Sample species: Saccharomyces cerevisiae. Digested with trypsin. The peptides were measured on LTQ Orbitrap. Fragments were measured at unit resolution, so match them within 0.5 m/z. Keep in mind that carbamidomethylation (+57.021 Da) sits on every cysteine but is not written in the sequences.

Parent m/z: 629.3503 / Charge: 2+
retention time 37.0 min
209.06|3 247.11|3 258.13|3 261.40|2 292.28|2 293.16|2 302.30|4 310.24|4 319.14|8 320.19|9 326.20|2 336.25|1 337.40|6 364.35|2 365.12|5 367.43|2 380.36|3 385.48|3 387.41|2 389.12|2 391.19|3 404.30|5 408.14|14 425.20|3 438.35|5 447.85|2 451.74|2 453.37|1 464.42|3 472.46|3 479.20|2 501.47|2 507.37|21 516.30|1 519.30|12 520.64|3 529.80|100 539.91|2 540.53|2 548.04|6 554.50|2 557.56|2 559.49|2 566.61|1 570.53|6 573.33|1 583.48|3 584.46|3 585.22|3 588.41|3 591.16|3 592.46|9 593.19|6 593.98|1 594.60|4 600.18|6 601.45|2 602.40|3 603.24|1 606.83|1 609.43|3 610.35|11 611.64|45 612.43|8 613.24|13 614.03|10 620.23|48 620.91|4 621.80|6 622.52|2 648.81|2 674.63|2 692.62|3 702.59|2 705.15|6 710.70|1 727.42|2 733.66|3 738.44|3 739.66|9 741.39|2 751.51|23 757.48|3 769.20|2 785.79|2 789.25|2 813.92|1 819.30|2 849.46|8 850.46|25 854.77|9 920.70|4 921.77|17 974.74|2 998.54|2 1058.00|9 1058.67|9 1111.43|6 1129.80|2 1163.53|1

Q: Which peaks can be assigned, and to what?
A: 529.80: y9++ | 850.46: y7 | 751.51: y6 | 507.37: b5 | 921.77: y8 | 408.14: b4 | 592.46: a6 | 320.19: b3-NH3 | 1058.67: y9 | 319.14: b3-H2O | 337.40: b3 | 380.36: a4 | 391.19: b4-NH3 | 602.40: b6-H2O

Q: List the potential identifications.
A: AQHAVILDQEK[+6.0201]
Estimated confidence: confident

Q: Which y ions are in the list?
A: y6, y7, y8 and y9.

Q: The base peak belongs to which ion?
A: The peak at m/z 529.80 comes from y9++, that is, the last 9 residues (HAVILDQEK), charge 2+.

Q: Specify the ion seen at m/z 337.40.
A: The ion b3 gives the peak at m/z 337.40; it corresponds to the first 3 residues (AQH), charge 1+.